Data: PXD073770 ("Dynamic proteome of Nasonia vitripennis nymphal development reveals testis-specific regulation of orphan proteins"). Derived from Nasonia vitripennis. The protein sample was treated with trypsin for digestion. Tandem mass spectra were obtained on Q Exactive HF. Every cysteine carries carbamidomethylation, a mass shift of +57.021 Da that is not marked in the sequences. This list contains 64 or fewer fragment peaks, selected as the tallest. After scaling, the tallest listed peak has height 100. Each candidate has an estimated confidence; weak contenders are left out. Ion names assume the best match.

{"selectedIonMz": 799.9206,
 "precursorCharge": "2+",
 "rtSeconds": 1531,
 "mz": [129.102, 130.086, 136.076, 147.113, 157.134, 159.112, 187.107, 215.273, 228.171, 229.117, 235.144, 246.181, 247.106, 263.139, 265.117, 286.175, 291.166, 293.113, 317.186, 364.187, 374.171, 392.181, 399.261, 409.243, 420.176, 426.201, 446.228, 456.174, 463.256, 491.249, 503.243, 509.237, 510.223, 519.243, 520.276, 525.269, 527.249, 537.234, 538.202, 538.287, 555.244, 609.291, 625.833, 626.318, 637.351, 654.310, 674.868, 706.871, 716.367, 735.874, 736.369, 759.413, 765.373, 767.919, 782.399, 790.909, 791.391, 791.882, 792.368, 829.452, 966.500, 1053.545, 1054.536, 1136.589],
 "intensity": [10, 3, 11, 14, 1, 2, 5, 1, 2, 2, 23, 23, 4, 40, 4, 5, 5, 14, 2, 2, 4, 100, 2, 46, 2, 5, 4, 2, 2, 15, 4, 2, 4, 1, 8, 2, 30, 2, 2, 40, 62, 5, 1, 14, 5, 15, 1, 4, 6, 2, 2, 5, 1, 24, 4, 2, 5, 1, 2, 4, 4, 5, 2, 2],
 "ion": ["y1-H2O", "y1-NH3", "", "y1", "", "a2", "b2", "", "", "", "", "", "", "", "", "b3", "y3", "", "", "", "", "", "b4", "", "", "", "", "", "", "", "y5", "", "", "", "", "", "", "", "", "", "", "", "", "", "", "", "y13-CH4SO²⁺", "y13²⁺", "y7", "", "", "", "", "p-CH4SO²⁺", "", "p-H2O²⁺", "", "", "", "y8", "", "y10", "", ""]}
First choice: SVVLM[Oxidation]SHLGRPDGSK (0.90)
Modifications: oxidation on M5
Formula: C67H115N21O22S
Mass error: +1.3 ppm
Share of listed intensity explained: 15%
Bond coverage: 9 of 14
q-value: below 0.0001
Protein: Phosphoglycerate kinase (A0A7M7LML8)
Organism: Nasonia vitripennis
Measured neutral mass: 1597.827 Da
Residues the ladder does not order: S1-V2, S6-H7, G9-R10, P11-D12, G13-S14